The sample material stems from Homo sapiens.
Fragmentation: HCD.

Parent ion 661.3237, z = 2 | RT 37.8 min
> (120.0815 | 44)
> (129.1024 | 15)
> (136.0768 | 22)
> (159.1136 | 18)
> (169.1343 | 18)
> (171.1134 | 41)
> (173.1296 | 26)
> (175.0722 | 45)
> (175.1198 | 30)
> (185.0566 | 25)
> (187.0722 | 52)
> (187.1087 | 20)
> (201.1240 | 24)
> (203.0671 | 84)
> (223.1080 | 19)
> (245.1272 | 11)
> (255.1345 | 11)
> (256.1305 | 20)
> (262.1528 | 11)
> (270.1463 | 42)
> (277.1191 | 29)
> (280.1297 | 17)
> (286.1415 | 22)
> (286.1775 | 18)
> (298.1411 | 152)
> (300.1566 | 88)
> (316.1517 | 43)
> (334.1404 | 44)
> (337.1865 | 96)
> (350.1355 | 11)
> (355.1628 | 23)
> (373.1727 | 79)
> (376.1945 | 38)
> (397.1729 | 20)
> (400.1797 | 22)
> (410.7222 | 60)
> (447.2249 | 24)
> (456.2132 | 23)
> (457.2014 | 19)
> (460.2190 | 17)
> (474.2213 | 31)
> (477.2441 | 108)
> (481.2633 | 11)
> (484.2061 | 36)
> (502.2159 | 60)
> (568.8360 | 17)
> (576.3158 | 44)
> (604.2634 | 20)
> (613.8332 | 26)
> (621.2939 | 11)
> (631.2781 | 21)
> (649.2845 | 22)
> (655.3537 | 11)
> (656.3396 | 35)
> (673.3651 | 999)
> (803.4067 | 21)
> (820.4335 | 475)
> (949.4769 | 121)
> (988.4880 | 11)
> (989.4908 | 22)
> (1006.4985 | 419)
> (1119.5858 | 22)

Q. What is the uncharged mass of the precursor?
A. 1320.633 Da. Working: subtract the proton mass 1.00728 from the m/z, then multiply by 2.

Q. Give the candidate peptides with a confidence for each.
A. {"DSLGEFPVTNSR": "firm"}

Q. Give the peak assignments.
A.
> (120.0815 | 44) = imm F
> (129.1024 | 15) = unknown
> (136.0768 | 22) = unknown
> (159.1136 | 18) = unknown
> (169.1343 | 18) = unknown
> (171.1134 | 41) = int. LG
> (173.1296 | 26) = int. SL-CO
> (175.0722 | 45) = a2
> (175.1198 | 30) = y1
> (185.0566 | 25) = b2-H2O
> (187.0722 | 52) = int. GE
> (187.1087 | 20) = unknown
> (201.1240 | 24) = int. SL
> (203.0671 | 84) = b2
> (223.1080 | 19) = unknown
> (245.1272 | 11) = y2-NH3
> (255.1345 | 11) = unknown
> (256.1305 | 20) = unknown
> (262.1528 | 11) = y2
> (270.1463 | 42) = unknown
> (277.1191 | 29) = int. EF
> (280.1297 | 17) = unknown
> (286.1415 | 22) = unknown
> (286.1775 | 18) = unknown
> (298.1411 | 152) = b3-H2O
> (300.1566 | 88) = int. LGE
> (316.1517 | 43) = b3
> (334.1404 | 44) = int. GEF
> (337.1865 | 96) = y6++
> (350.1355 | 11) = unknown
> (355.1628 | 23) = b4-H2O
> (373.1727 | 79) = b4
> (376.1945 | 38) = y3
> (397.1729 | 20) = unknown
> (400.1797 | 22) = unknown
> (410.7222 | 60) = y7++
> (447.2249 | 24) = int. LGEF
> (456.2132 | 23) = unknown
> (457.2014 | 19) = unknown
> (460.2190 | 17) = y4-NH3
> (474.2213 | 31) = a5
> (477.2441 | 108) = y4
> (481.2633 | 11) = unknown
> (484.2061 | 36) = b5-H2O
> (502.2159 | 60) = b5
> (568.8360 | 17) = unknown
> (576.3158 | 44) = y5
> (604.2634 | 20) = unknown
> (613.8332 | 26) = unknown
> (621.2939 | 11) = a6
> (631.2781 | 21) = b6-H2O
> (649.2845 | 22) = b6
> (655.3537 | 11) = y6-H2O
> (656.3396 | 35) = y6-NH3
> (673.3651 | 999) = y6
> (803.4067 | 21) = y7-NH3
> (820.4335 | 475) = y7
> (949.4769 | 121) = y8
> (988.4880 | 11) = y9-H2O
> (989.4908 | 22) = unknown
> (1006.4985 | 419) = y9
> (1119.5858 | 22) = y10

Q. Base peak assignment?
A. It is y6 at m/z 673.3651: the last 6 residues (PVTNSR), charge 1+.

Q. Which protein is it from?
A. Zinc finger protein ubi-d4 (DPF2, Q92785), residues 141 to 152.

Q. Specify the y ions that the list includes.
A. y1, y2, y3, y4, y5, y6, y7, y8, y9 and y10.

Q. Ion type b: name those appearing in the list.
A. b2, b3, b4, b5 and b6.